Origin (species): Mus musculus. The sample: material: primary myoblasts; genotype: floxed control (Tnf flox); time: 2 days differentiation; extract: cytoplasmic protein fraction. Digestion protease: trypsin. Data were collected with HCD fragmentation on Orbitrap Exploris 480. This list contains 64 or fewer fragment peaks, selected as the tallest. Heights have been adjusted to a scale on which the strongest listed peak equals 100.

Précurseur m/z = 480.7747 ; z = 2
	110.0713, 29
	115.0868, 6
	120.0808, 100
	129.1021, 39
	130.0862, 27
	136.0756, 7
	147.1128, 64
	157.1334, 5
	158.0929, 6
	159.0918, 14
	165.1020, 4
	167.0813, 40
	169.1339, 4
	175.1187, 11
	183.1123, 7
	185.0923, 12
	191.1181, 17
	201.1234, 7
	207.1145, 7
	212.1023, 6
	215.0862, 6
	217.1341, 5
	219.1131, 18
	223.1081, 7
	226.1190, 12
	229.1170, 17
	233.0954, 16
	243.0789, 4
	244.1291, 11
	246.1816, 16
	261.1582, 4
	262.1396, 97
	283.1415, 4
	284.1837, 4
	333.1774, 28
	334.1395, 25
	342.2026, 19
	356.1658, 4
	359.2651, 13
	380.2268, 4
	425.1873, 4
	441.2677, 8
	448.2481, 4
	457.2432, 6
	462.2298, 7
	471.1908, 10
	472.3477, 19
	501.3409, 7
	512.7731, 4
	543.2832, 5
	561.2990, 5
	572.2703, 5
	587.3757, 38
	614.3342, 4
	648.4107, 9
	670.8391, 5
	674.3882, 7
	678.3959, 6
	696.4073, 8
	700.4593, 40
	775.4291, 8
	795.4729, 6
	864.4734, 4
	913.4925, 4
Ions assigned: y1-H2O at 129.10, y1-NH3 at 130.09, y1 at 147.11, a2 at 233.10, b2-H2O at 243.08, y2 at 246.18, int. LDI at 342.20, b3-H2O at 356.17, y3 at 359.27, int. DILV at 441.27, b4-H2O at 471.19, y4 at 472.35, y5 at 587.38, y6 at 700.46
Peptide call: EMLDILVK
Confidence in the match: 99%
Other contenders: none
Mods: none; Source protein: Rho GTPase-activating protein 10 (Arhgap10, Q6Y5D8); Organism: Mus musculus; Order taken from the database: E1-M2
Another precursor seems to contribute: IERPVTVFLQLK (3+), giving y4 at 501.34, y5 at 648.41, b6 at 696.41, b7 at 795.47